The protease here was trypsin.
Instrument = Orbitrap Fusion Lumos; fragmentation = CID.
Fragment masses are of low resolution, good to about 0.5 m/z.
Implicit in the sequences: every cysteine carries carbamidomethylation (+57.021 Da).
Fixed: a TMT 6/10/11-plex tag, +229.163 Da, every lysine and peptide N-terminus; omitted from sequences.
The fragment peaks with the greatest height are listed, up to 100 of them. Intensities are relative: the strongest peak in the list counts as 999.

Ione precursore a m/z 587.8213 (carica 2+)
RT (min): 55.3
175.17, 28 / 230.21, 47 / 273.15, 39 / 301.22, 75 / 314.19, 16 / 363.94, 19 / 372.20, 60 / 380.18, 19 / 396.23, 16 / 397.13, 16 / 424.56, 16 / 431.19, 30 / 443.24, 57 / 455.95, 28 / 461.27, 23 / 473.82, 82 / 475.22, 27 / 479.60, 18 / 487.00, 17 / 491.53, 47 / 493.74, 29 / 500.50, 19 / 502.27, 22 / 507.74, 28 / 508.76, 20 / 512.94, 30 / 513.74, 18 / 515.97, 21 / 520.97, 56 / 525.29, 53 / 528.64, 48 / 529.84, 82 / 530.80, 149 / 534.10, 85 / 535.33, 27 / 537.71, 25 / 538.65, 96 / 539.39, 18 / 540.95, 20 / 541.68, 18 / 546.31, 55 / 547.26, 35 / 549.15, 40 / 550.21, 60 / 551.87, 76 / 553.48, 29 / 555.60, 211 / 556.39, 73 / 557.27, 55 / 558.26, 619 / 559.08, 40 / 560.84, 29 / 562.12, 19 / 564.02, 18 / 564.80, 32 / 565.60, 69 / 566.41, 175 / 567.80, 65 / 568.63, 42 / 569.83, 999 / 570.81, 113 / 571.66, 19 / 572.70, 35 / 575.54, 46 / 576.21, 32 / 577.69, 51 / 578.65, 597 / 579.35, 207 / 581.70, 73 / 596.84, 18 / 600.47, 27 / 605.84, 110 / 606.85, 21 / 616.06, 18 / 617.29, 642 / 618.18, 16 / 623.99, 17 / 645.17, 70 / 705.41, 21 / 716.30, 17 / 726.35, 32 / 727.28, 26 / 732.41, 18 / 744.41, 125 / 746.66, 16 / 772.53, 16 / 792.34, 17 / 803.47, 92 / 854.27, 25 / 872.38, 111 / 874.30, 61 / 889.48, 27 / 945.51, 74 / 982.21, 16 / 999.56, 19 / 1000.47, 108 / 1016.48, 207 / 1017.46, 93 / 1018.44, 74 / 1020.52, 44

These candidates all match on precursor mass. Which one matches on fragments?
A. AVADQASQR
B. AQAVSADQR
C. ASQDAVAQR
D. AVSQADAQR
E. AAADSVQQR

Option E: AAADSVQQR. Per candidate, the matched b and y ions number 6 for A, 8 for B, 7 for C, 6 for D and 15 for E.

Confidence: 0.99
Assignments: 617.29 y5 | 558.26 b4 | 578.65 prec-18(2+) | 744.41 b6 | 872.38 b7 | 1000.47 b8 | 803.47 y7 | 301.22 b1 | 874.30 y8 | 372.20 b2 | 443.24 b3 | 559.08 b4 M+1 | 273.15 a1 | 726.35 b6-18 | 431.19 y3 | 175.17 y1 | 618.18 y5 M+1